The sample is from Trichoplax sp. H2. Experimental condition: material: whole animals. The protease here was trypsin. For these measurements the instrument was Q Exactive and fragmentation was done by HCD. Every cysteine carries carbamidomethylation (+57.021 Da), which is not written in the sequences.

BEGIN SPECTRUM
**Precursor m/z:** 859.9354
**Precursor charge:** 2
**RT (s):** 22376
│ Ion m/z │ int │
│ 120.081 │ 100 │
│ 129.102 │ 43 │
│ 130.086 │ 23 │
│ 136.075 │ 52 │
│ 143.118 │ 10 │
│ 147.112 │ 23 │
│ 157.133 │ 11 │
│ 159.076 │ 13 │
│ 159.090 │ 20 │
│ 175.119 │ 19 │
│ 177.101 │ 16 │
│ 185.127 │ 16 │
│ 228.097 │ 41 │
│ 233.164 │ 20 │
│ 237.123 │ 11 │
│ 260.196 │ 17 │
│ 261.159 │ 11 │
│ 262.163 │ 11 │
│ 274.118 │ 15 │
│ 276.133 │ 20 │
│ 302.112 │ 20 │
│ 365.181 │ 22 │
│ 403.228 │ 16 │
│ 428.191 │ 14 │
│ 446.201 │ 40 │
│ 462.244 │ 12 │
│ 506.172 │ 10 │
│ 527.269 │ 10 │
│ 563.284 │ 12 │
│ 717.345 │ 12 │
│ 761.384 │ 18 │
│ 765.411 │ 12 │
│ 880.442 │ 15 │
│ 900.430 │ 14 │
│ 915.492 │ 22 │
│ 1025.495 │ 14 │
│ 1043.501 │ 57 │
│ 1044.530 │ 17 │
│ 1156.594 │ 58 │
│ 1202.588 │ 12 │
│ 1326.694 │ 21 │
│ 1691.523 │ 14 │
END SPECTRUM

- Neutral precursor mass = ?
  From (m/z − 1.00728) × 2 we get 1717.856 Da.

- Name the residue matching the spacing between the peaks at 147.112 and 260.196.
  Subtraction gives 113.084, which matches the residue mass of leucine or isoleucine (L/I) (113.084).

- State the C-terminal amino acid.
  Lysine, K.

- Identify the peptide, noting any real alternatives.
  STGFAVIYDNLDYLK 0.99

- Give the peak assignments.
  147.112 → y1
260.196 → y2
765.411 → y6
880.442 → y7
1043.501 → y8
1156.594 → y9
1326.694 → y11
563.284 → b6
129.102 → y1-H2O
130.086 → y1-NH3
1025.495 → y8-H2O
228.097 → b3-H2O
446.201 → b5-H2O
159.076 → int(TG)
276.133 → int(GFA)
120.081 → F immonium
136.075 → Y immonium